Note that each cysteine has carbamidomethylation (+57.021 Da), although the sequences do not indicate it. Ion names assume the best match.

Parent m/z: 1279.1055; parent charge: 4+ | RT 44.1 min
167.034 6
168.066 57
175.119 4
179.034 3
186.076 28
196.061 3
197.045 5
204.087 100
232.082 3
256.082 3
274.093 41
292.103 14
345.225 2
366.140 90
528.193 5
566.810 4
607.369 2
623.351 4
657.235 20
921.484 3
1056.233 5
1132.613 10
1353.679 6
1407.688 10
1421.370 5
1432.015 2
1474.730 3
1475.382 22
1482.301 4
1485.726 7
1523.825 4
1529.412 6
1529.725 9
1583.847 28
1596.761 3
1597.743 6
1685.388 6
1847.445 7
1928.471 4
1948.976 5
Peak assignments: y1 +R = 175.119; y3 +GL = 345.225; y8 = 921.484; b5 = 607.369; b10 = 1132.613; b10^2 = 566.810; b11^2 +L = 623.351; y14-H2O = 1474.730; HexNAc-2H2O oxonium = 168.066; HexNAc-H2O oxonium = 186.076; HexNAc oxonium = 204.087; HexHexNAc oxonium = 366.140; Hex2HexNAc oxonium = 528.193; Y1^3 = 1056.233; Y0^2 = 1482.301; Y1^2 = 1583.847; Y2^2 = 1685.388; Y4^2 = 1847.445; Y5^2 = 1928.471
Possible peptides:
1. LSLHRPALEDLLLGSEANLTCTLTGLR carrying about 2150 Da of N-glycan of unsettled composition, probability 90%
Observed mass: 5112.393 Da

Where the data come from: Conditions of this sample: material: plasma. The enzyme used for digestion was trypsin. Peptides were fragmented with HCD.